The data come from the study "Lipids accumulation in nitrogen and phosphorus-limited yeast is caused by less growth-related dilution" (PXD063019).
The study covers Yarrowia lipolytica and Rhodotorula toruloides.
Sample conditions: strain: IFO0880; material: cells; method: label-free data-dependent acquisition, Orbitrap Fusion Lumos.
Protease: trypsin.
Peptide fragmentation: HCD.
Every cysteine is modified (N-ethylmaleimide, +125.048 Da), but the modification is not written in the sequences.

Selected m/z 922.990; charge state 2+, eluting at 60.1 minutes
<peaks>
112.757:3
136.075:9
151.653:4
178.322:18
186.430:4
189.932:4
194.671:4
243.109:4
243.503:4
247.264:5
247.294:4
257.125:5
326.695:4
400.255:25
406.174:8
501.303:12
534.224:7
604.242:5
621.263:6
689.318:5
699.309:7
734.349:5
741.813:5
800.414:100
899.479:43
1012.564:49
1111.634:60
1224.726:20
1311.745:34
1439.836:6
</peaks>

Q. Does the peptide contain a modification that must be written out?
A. Negative.

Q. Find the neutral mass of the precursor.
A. 1843.965 Da; that is (m/z − 1.00728) times 2.

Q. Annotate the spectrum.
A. [(400.255, "y4"), (501.303, "y5 +T"), (800.414, "y8 +PSD"), (899.479, "y9 +V"), (1012.564, "y10 +I"), (1111.634, "y11 +V"), (1224.726, "y12 +I"), (1311.745, "y13 +S"), (1439.836, "y14 +Q"), (406.174, "b3 +YNQ"), (534.224, "b4 +Q"), (621.263, "b5 +S"), (734.349, "b6 +I"), (604.242, "b5-NH3"), (243.109, "internal-NQ"), (257.125, "internal-QQ"), (136.075, "immonium Y")]

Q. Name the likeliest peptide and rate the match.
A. YNQQSIVIVPSDTPGVK
Confidence: almost certain

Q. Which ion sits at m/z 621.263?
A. Ion: b5. m/z: 621.263. Corresponds to the first 5 residues (YNQQS), charge 1+.

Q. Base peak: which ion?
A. At m/z 800.414: y8, corresponding to the last 8 residues (PSDTPGVK), charge 1+.

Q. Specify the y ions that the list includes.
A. y4, y5, y8, y9, y10, y11, y12, y13 and y14.

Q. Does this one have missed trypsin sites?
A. The peptide contains none.